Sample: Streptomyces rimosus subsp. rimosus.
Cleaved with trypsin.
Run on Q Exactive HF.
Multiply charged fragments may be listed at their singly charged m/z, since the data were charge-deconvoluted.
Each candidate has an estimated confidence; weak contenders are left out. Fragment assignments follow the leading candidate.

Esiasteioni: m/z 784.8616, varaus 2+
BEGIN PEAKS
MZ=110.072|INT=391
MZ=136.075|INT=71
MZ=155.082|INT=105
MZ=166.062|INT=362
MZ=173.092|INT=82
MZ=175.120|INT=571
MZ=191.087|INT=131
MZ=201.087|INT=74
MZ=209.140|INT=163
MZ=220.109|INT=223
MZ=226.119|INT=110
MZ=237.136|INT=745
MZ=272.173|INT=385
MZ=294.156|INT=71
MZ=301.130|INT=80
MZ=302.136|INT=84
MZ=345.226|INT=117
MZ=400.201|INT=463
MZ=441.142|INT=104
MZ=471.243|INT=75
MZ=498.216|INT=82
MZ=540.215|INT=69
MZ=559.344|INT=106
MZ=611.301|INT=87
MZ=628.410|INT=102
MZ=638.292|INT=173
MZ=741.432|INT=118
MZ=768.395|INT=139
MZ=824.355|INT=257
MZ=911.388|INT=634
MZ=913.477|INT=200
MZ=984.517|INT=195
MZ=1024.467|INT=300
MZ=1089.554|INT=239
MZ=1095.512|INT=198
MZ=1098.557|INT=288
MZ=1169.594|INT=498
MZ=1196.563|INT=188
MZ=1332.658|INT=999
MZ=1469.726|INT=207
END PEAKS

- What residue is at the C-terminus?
  Residue: arginine (R).

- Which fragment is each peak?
  - 136.075: imm(Y)
- 155.082: b2-H2O
- 173.092: b2
- 175.120: y1
- 226.119: b3-H2O
- 302.136: int TAE
- 638.292: y6
- 824.355: y8
- 911.388: y9
- 1024.467: y10
- 1095.512: y11
- 1196.563: y12

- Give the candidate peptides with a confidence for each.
  ATAETALSGEGGAYDR, firm

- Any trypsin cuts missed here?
  Missed sites: 0.

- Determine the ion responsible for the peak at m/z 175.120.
  Identity of m/z 175.120: y1 - the last residue (R), charge 1+.

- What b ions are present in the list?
  b2.